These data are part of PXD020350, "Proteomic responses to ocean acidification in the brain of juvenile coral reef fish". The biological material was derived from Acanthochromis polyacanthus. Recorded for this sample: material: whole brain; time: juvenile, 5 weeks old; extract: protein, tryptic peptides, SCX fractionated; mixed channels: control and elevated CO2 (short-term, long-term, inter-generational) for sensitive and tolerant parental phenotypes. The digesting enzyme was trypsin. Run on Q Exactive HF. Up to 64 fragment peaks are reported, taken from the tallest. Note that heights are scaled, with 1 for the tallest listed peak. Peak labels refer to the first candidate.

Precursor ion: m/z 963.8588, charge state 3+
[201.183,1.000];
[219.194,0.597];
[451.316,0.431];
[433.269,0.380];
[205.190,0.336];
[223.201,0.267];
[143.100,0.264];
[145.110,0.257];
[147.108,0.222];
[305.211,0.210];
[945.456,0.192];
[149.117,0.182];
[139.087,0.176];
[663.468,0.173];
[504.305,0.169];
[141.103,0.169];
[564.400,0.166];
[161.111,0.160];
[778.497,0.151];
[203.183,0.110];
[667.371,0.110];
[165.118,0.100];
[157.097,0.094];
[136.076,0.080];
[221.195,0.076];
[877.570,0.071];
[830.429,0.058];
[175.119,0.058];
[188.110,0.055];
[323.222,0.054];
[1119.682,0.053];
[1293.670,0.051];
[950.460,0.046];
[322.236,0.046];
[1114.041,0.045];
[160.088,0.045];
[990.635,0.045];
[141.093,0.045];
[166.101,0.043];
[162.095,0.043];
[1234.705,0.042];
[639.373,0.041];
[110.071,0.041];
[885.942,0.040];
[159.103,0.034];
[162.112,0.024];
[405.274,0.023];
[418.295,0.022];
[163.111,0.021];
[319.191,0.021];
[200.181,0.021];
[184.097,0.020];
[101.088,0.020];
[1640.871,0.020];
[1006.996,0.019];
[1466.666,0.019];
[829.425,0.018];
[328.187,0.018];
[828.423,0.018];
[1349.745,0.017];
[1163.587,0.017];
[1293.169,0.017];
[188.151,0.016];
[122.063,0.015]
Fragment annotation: 451.316 [y1 +K[+304.2054]]; 564.400 [y2 +L]; 663.468 [y3 +V]; 778.497 [y4 +D]; 877.570 [y5 +V]; 990.635 [y6 +L]; 1119.682 [y7 +E]; 1234.705 [y8 +D]; 1349.745 [y9 +D]; 433.269 [b1 +[+304.2054]-Q]; 504.305 [b2 +A]; 667.371 [b3 +Y]; 830.429 [b4 +Y]; 945.456 [b5 +D]; 828.423 [b8(2+) +K[+304.2054]YD]; 885.942 [b9(2+) +D]; 950.460 [b10(2+) +E]; 1006.996 [b11(2+) +L]; 1114.041 [b13(2+) +VD]; 1163.587 [b14(2+) +V]; 405.274 [a1]; 639.373 [a3]; 328.187 [LVD internal]; 136.076 [Y immonium]; 305.211 [whole tag]
Matches:
1) [+304.2054]-QAYYDK[+304.2054]YDDELVDVLK[+304.2054] (0.99)
Monoisotopic mass: 2888.5576 Da | Precursor error: -1.0 ppm | Explained intensity: 35% | Bond coverage: 14 of 15 | From protein: Annexin (A0A3Q1F597) | Location: 136-151 | Taxon: Acanthochromis polyacanthus